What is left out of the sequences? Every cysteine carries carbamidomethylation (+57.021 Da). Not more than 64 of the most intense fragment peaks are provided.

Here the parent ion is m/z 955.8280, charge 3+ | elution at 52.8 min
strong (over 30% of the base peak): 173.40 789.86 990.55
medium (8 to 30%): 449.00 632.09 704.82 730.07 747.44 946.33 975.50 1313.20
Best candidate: TESTDGYTGTVPAQVAALLGWPALTFAK (about even, 60%)
Precursor neutral mass: 2864.462 Da
Fragment ions: [(747.44, "y7"), (990.55, "y9")]

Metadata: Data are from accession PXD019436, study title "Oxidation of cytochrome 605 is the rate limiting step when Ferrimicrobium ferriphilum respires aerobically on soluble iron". The material is from Ferrimicrobium acidiphilum DSM 19497. Conditions of this sample: run type: fraction series; strain: DSM 19497; material: cells; fraction: basic reverse phase fraction 08. Cleaved with trypsin. Which instrument and fragmentation? Orbitrap Fusion and HCD.